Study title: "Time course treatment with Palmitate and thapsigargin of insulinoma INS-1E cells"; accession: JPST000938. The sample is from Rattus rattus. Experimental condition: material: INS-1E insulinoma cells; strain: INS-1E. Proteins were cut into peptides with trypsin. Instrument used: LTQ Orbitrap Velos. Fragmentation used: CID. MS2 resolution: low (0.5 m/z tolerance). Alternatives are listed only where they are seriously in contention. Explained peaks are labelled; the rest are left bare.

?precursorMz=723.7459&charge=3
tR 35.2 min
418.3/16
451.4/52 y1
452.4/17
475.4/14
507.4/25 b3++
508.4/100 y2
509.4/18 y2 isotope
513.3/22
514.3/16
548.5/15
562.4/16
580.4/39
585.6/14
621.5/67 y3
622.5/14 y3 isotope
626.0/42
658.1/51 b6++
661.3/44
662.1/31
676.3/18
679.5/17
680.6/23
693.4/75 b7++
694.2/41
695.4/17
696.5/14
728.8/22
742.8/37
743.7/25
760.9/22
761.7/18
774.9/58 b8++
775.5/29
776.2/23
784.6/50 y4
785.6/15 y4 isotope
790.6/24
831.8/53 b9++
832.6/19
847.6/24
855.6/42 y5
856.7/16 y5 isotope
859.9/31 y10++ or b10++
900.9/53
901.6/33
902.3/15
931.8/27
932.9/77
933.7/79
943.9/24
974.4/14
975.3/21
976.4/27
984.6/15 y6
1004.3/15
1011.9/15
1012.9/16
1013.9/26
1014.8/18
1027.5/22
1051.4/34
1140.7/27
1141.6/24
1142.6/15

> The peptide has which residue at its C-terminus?
Lysine (K).

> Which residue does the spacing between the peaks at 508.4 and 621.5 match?
Taking the difference yields 113.1, in agreement with leucine or isoleucine (L/I), residue mass 113.1.

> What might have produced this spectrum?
{"[+304.2054]-M[+15.9949]K[+304.2054]ETAEAYLGK[+304.2054]": "99%"}